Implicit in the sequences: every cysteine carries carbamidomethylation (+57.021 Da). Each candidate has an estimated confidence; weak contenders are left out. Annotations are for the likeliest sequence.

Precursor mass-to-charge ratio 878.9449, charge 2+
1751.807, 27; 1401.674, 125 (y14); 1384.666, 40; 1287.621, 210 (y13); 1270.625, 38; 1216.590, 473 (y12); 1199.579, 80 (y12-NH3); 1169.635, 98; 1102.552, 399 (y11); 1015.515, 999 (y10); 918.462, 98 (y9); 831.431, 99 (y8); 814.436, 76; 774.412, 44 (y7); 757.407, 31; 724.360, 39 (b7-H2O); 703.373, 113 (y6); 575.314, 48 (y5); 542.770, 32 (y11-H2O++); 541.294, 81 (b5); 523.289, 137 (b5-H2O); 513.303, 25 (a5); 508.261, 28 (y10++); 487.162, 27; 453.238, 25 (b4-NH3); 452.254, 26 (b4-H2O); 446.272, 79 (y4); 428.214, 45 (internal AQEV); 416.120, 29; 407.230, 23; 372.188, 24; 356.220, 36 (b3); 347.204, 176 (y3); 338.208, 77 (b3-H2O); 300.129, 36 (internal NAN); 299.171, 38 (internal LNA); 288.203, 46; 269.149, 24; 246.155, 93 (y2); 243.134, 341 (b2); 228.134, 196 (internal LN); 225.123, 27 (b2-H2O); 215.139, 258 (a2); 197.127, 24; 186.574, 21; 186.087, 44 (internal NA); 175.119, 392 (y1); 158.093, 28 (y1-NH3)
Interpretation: ELLNANSPSGAQEVTAR
Conf.: 0.99
Elemental formula: C72H121N23O28; Theoretical neutral mass: 1755.8751 Da; Error: +0.1 ppm; Intensity explained: 90%; Cleavages seen: 15 of 16; Protein: Type VI secretion protein IcmF (MXAN_4804, Q1D308); Location: 841-857; Taxon: Myxococcus xanthus; Measured neutral mass: 1755.875 Da

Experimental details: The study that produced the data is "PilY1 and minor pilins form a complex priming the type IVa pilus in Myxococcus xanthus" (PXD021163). The biological material was derived from Myxococcus xanthus DK 1622. The sample: strain: DK1622 derivative. Digest: trypsin. For these measurements the instrument was Q Exactive.